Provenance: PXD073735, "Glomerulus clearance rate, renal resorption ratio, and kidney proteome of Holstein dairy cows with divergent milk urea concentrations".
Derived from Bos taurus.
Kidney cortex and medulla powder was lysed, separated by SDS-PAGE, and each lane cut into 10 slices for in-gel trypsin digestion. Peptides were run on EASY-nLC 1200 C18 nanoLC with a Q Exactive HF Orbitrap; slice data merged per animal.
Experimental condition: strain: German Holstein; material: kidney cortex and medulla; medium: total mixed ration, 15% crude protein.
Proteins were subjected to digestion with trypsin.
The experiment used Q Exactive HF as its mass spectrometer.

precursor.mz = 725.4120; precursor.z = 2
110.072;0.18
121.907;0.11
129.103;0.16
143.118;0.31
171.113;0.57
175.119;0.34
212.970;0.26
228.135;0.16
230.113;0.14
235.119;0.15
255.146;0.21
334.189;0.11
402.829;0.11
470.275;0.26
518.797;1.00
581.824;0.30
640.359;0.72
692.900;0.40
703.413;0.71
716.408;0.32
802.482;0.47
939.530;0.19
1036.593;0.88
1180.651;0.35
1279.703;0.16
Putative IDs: {"AVVGSPHVSTAAVVR": "99%"}
Modifications: none; Molecular formula: C63H108N20O19; Calculated mass: 1448.8100 Da; Precursor error: -0.4 ppm; Explained intensity: 82%; Cleavages seen: 7 of 14; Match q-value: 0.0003; Protein: Probable D-lactate dehydrogenase, mitochondrial (LDHD, A0AAA9SMC1); Residues: 37-51; Stretches of unproven order: A1-V2, G4-S5, S9-V14
Peak identities: 518.797: y10^2 | 1036.593: y10 | 640.359: y13^2 | 703.413: y7 | 171.113: b2 | 802.482: y8 | 1180.651: y12 | 175.119: y1 | 716.408: parent-H2O^2 | 143.118: a2 | 581.824: y12-H2O^2 | 470.275: y9^2 | 939.530: y9 | 110.072: H immonium | 1279.703: y13 | 235.119: int. PH | 334.189: int. PHV